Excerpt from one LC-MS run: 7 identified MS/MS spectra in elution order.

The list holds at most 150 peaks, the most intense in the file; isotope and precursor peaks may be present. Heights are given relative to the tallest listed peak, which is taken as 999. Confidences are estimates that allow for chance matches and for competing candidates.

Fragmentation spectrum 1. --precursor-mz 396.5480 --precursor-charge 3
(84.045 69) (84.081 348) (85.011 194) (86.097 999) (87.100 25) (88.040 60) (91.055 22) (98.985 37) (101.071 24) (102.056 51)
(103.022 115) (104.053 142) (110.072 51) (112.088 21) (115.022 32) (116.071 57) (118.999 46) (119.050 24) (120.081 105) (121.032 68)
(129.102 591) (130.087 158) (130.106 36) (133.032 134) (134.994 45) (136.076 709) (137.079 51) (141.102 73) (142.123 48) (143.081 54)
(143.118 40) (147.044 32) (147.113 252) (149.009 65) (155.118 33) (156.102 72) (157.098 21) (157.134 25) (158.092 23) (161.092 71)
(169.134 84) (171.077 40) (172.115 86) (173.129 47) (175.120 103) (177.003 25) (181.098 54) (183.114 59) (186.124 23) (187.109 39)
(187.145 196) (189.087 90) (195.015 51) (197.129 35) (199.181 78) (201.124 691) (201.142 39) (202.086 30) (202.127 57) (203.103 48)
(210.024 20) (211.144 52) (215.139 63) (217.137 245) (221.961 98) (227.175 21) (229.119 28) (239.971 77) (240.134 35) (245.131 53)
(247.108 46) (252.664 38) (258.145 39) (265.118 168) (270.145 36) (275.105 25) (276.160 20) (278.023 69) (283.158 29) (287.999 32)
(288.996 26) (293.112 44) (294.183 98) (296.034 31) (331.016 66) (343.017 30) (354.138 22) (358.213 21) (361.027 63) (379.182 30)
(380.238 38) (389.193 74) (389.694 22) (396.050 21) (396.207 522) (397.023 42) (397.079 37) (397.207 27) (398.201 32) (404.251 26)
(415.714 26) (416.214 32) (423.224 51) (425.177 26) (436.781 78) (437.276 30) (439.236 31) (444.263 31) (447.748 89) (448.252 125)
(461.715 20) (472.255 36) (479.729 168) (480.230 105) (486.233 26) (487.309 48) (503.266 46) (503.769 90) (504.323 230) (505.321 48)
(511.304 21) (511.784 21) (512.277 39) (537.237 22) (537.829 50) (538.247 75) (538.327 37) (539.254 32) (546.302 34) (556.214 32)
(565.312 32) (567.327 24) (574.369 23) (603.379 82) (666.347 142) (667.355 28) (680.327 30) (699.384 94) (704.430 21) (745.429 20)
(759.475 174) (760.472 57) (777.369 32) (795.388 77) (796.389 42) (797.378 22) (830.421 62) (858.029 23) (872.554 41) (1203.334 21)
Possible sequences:
1. MIIMTDHAKK [90%]
Precursor mass error: +1.6 ppm
Observed mass: 1186.622 Da
Annotation: 147.11 y1 | 699.38 y6 | 830.42 y7 | 415.71 y7^2 | 472.26 y8^2 | 245.13 b2 | 358.21 b3 | 129.10 y1-H2O | 130.09 y1-NH3 | 217.14 a2 | 425.18 TDHA internal | 84.08 imm K-NH3 | 86.10 imm L/I | 88.04 imm D | 104.05 imm M | 110.07 imm H | 87.10 imm L/I iso1 | 130.11 y1-H2O iso1

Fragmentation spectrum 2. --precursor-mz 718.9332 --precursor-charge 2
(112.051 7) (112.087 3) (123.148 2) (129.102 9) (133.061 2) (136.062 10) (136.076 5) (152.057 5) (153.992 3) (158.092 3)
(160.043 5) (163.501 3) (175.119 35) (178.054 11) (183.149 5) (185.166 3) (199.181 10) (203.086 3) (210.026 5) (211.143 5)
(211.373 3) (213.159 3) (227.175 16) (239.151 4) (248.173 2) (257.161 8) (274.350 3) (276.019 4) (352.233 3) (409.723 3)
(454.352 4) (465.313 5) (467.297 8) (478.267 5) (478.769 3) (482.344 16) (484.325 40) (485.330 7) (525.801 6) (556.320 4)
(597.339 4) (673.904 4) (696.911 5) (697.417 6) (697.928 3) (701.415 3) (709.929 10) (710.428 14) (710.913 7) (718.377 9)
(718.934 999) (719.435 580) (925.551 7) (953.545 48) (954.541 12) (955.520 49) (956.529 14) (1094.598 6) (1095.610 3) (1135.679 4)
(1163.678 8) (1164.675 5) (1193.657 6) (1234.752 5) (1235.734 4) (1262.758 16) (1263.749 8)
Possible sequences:
1. ILVRPSGTEPLVR [99%]
Precursor mass error: +0.5 ppm
Source protein: Phosphoglucosamine mutase (glmM, P65704)
Taxon: Staphylococcus aureus
Observed mass: 1435.852 Da
Annotation: 175.12 y1 | 484.33 y4 | 955.52 y9 | 478.27 y9^2 | 556.32 y10^2 | 227.18 b2 | 482.34 b4 | 953.55 b9 | 525.80 b10^2 | 1163.68 b11 | 1262.76 b12 | 158.09 y1-NH3 | 257.16 y2-NH3 | 467.30 y4-NH3 | 1094.60 y10-NH3 | 1193.66 y11-NH3 | 597.34 y11-NH3^2 | 465.31 b4-NH3 | 199.18 a2 | 454.35 a4 | 925.55 a9 | 1135.68 a11 | 1234.75 a12 | 709.93 prec-H2O^2 | 710.43 prec-NH3^2 | 718.93 prec^2 | 183.15 PL-CO internal | 185.17 LV-CO internal | 211.14 PL internal | 213.16 LV internal | 112.09 imm R-NH3 | 478.77 y9^2 iso1 | 485.33 y4 iso1 | 719.44 prec^2 iso1 | 954.54 b9 iso1 | 956.53 y9 iso1 | 1095.61 y10-NH3 iso1 | 1164.68 b11 iso1

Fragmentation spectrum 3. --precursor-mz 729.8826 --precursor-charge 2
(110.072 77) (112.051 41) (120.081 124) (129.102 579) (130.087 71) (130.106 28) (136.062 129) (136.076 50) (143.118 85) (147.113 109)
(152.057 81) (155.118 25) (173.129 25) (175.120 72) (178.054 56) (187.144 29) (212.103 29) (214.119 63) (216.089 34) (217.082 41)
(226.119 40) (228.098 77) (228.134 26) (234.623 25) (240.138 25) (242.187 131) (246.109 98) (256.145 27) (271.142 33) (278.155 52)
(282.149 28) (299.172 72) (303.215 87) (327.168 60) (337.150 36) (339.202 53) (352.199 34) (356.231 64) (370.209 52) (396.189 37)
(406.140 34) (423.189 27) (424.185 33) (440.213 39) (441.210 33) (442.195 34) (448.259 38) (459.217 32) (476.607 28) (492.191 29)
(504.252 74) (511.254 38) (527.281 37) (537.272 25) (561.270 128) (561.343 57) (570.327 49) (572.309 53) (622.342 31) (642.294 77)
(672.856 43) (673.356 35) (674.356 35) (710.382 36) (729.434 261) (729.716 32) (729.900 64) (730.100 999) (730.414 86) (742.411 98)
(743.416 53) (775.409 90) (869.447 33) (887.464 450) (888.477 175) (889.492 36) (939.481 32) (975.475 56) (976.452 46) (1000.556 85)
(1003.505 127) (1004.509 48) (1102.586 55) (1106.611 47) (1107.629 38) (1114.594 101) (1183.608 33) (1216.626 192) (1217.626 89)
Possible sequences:
1. SGTVNLPNDIAMVK [99%]
Precursor mass error: -2.9 ppm
Observed mass: 1457.751 Da
Annotation: 147.11 y1 | 448.26 y4 | 561.34 y5 | 887.46 y8 | 1000.56 y9 | 1114.59 y10 | 246.11 b3 | 459.22 b5 | 572.31 b6 | 129.10 y1-H2O | 130.09 y1-NH3 | 869.45 y8-H2O | 228.10 b3-H2O | 327.17 b4-H2O | 441.21 b5-H2O | 442.20 b5-NH3 | 440.21 LPND internal | 511.25 PNDIA internal | 642.29 PNDIAM internal | 130.11 y1-H2O iso1
Further peaks fit a co-eluting peptide: LKNVDITLGPEMK [z=2] - 242.19 b2 | 278.16 y2 | 356.23 b3 | 504.25 y4 | 561.27 y5 | 570.33 b5 | 674.36 y6 | 1102.59 y10 | 1216.63 y11

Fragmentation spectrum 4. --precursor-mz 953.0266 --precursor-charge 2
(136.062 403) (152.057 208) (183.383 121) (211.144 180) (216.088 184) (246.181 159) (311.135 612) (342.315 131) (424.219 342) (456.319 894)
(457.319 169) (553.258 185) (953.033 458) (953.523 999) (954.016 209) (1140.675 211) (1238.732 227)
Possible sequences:
1. [Gln->pyro-Glu]-QQALENVNDKLNVPLVK [90%]
Precursor mass error: +1.0 ppm
Observed mass: 1904.039 Da
Annotation: 246.18 y2 | 456.32 y4 | 1238.73 y11 | 311.14 b3 | 424.22 b4 | 553.26 b5 | 211.14 PL internal | 457.32 y4 iso1

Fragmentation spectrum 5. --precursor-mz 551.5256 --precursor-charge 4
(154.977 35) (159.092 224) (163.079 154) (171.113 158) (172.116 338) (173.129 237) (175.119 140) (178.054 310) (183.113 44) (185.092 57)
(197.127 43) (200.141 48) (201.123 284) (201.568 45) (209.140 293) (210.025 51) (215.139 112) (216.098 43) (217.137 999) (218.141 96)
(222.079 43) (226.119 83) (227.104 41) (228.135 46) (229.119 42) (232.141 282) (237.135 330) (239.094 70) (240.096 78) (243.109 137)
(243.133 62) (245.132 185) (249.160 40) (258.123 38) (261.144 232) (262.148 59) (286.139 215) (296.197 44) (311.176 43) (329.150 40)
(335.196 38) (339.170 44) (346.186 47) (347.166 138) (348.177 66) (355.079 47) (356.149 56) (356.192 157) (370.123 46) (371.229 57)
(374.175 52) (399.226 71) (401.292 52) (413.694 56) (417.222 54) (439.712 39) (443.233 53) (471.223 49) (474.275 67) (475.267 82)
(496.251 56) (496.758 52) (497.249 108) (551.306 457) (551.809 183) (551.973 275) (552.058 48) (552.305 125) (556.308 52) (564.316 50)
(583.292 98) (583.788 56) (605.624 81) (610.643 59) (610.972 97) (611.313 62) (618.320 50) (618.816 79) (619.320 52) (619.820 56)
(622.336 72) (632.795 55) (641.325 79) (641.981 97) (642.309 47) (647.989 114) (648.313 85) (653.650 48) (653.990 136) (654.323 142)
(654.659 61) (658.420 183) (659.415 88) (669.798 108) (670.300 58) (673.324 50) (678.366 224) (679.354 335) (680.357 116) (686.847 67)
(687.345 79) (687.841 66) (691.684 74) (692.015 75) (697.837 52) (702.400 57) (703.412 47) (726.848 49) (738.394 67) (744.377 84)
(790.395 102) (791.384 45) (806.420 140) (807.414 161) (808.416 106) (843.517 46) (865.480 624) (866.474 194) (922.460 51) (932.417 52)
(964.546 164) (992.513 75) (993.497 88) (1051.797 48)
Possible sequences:
1. MLETNKNHATAWQGFKNGR [99%]
Precursor mass error: -0.9 ppm
Source protein: Formate acetyltransferase (pflB, Q99WZ7)
Taxon: Staphylococcus aureus
Observed mass: 2202.073 Da
Annotation: 175.12 y1 | 232.14 y2 | 346.19 y3 | 474.28 y4 | 311.18 y5^2 | 678.37 y6 | 806.42 y7 | 992.51 y8 | 618.32 y11^2 | 686.85 y12^2 | 496.25 y13^3 | 610.64 y16^3 | 653.65 y17^3 | 245.13 b2 | 374.18 b3 | 347.17 b9^3 | 217.14 a2 | 159.09 imm W | 218.14 a2 iso1 | 610.97 y16^3 iso1 | 687.35 y12^2 iso1 | 687.84 y12^2 iso2

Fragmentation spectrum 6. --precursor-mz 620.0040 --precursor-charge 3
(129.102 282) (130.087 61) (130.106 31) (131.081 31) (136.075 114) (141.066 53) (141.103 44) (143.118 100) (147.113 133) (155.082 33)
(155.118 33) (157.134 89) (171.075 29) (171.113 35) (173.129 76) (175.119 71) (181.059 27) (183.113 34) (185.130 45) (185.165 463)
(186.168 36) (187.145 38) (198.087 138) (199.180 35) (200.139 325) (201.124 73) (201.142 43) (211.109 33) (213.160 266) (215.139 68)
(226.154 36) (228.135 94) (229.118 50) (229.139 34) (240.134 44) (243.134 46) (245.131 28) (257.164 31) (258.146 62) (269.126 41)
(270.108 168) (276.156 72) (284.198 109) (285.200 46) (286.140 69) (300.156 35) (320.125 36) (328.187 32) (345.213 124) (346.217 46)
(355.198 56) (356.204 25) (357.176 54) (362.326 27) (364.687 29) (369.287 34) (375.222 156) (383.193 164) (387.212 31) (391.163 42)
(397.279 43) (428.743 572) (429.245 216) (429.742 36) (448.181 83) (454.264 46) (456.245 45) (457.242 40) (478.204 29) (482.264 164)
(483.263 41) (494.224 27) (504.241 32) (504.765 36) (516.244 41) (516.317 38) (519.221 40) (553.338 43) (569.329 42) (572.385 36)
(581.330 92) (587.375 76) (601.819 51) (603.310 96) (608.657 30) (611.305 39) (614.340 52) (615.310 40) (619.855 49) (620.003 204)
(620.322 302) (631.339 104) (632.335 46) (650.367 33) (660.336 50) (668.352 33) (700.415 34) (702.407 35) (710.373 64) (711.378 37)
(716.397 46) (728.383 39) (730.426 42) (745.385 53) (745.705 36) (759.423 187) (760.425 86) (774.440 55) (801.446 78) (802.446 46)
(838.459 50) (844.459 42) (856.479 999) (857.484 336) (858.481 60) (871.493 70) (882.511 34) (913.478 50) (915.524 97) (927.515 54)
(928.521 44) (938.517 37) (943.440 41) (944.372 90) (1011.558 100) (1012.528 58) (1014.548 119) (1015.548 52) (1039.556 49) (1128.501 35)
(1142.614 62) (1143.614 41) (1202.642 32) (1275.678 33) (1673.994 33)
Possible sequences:
1. VIAIDGFGASAPGDLVVEK [99%]
Precursor mass error: +1.0 ppm
Source protein: Transketolase (tkt, P66962)
Taxon: Staphylococcus aureus
Observed mass: 1856.990 Da
Annotation: 147.11 y1 | 276.16 y2 | 375.22 y3 | 587.38 y5 | 702.41 y6 | 759.42 y7 | 856.48 y8 | 428.74 y8^2 | 927.52 y9 | 1014.55 y10 | 1142.61 y12 | 213.16 b2 | 284.20 b3 | 397.28 b4 | 569.33 b6 | 716.40 b7 | 844.46 b9 | 129.10 y1-H2O | 130.09 y1-NH3 | 258.15 y2-H2O | 838.46 y8-H2O | 913.48 b10-H2O | 185.17 a2 | 369.29 a4 | 620.00 prec^3 | 155.08 PG internal | 157.13 IA-CO internal | 185.13 IA internal | 201.12 ID-CO internal | 229.12 ID internal | 270.11 PGD internal | 286.14 IDG internal | 300.16 AID internal | 320.13 DGF internal | 328.19 DLV internal | 357.18 AIDG internal | 383.19 PGDL internal | 482.26 PGDLV internal | 581.33 PGDLVV internal | 130.11 y1-H2O iso1 | 186.17 a2 iso1 | 285.20 b3 iso1 | 429.25 y8^2 iso1 | 483.26 PGDLV internal iso1 | 760.43 y7 iso1 | 857.48 y8 iso1 | 858.48 y8 iso2 | 928.52 y9 iso1 | 1015.55 y10 iso1 | 1143.61 y12 iso1

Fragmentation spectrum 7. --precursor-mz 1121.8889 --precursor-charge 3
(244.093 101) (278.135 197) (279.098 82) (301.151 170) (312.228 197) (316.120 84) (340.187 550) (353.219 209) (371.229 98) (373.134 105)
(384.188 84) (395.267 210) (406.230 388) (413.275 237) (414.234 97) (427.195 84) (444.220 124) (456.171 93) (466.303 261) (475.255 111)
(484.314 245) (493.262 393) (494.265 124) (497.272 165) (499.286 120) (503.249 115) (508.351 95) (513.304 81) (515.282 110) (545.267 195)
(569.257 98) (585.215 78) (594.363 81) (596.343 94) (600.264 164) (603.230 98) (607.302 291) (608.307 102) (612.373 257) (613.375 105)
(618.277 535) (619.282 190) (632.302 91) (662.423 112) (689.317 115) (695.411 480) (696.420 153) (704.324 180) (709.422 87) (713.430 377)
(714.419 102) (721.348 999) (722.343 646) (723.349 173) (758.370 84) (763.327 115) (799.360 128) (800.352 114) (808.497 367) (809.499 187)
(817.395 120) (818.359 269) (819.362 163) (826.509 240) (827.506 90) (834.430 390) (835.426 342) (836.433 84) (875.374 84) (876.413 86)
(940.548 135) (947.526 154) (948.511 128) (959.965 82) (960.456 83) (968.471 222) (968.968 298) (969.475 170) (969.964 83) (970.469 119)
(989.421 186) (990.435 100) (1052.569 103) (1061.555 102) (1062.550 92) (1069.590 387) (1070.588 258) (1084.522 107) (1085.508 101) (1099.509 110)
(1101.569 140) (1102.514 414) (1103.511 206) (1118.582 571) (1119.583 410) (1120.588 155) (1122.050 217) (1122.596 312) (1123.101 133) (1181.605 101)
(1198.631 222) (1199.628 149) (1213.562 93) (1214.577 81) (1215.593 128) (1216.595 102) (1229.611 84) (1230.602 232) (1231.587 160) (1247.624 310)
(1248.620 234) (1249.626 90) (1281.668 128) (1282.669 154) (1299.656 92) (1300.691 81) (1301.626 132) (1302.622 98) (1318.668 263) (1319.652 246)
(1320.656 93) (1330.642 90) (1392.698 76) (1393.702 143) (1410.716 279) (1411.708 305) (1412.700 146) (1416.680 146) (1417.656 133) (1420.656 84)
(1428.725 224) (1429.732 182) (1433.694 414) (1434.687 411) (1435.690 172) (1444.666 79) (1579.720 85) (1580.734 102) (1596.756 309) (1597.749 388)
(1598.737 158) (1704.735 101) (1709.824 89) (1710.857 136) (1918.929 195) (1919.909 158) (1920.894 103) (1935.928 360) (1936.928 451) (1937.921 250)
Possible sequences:
1. VVITAQTINEETEPELYDAEGNLINNSKTSA [99%]
Precursor mass error: +2.5 ppm
Source protein: ATP-dependent Clp protease ATP-binding subunit ClpX (clpX, P63789)
Taxon: Staphylococcus aureus
Observed mass: 3362.645 Da
Annotation: 278.14 y3 | 406.23 y4 | 493.26 y5 | 607.30 y6 | 721.35 y7 | 834.43 y8 | 947.53 y9 | 1061.56 y10 | 1118.58 y11 | 1247.62 y12 | 1318.67 y13 | 1433.69 y14 | 1596.76 y15 | 1709.82 y16 | 1935.93 y18 | 968.47 y18^2 | 312.23 b3 | 413.28 b4 | 484.31 b5 | 612.37 b6 | 713.43 b7 | 826.51 b8 | 940.55 b9 | 1069.59 b10 | 1198.63 b11 | 1428.73 b13 | 475.26 y5-H2O | 704.32 y7-NH3 | 1101.57 y11-NH3 | 1229.61 y12-H2O | 1230.60 y12-NH3 | 1301.63 y13-NH3 | 1579.72 y15-NH3 | 1918.93 y18-NH3 | 959.97 y18-NH3^2 | 395.27 b4-H2O | 466.30 b5-H2O | 594.36 b6-H2O | 695.41 b7-H2O | 808.50 b8-H2O | 1052.57 b10-NH3 | 1181.61 b11-NH3 | 1281.67 b12-H2O | 1282.67 b12-NH3 | 1410.72 b13-H2O | 1411.71 b13-NH3 | 244.09 NE internal | 279.10 YD internal | 301.15 TAQ internal | 340.19 PEL internal | 373.13 NEE internal | 414.23 ITAQ internal | 444.22 NNSK internal | 503.25 PELY internal | 618.28 PELYD internal | 689.32 PELYDA internal | 494.27 y5 iso1 | 608.31 y6 iso1 | 613.38 b6 iso1 | 619.28 PELYD internal iso1 | 696.42 b7-H2O iso1 | 809.50 b8-H2O iso1 | 827.51 b8 iso1 | 835.43 y8 iso1 | 836.43 y8 iso2 | 968.97 y18^2 iso1 | 969.48 y18^2 iso2 | 1062.55 y10 iso1 | 1070.59 b10 iso1 | 1119.58 y11 iso1 | 1120.59 y11 iso2 | 1199.63 b11 iso1 | 1248.62 y12 iso1 | 1249.63 y12 iso2 | 1302.62 y13-NH3 iso1 | 1412.70 b13-NH3 iso1 | 1429.73 b13 iso1 | 1434.69 y14 iso1 | 1435.69 y14 iso2 | 1580.73 y15-NH3 iso1 | 1597.75 y15 iso1 | 1936.93 y18 iso1 | 1937.92 y18 iso2

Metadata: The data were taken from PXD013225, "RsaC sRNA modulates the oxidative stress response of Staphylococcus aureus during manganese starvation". Taxonomy: Staphylococcus aureus. Experimental condition: material: cytoplasmic proteins; method: label-free nanoLC-MS/MS. Proteins were proteolysed with trypsin.